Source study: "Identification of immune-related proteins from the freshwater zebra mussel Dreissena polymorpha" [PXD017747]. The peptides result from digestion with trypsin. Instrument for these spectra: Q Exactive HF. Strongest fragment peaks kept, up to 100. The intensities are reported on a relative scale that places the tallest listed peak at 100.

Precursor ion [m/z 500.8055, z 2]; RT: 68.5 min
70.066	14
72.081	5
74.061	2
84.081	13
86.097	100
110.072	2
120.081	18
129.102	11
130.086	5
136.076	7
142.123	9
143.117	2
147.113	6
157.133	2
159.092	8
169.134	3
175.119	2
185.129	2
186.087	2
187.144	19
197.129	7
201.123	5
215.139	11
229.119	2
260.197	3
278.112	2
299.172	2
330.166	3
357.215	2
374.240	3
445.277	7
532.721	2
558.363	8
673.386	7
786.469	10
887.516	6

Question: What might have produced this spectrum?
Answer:
1) ITLDIANLK 98%

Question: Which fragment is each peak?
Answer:
immonium T	74.061
immonium K-NH3	84.081
immonium L/I	86.097
y1-H2O	129.102
y1-NH3	130.086
y1	147.113
int. IA-CO	157.133
int. IA	185.129
int. AN	186.087
a2	187.144
b2-H2O	197.129
int. LD-CO	201.123
b2	215.139
int. LD	229.119
y2	260.197
int. IAN	299.172
int. TLD	330.166
y3-NH3	357.215
y3	374.240
y4	445.277
y5	558.363
y6	673.386
y7	786.469
y8	887.516

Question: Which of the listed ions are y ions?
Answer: y1, y2, y3, y4, y5, y6, y7 and y8.

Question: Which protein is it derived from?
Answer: Fibrinogen C-terminal domain-containing protein (DPMN_145593, A0A9D4F710), residues 384 to 392; number of other genes with the same peptide: 1.

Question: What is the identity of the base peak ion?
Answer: Ion: immonium L/I. m/z: 86.097. Corresponds to the immonium ion of leucine or isoleucine.

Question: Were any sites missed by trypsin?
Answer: None present.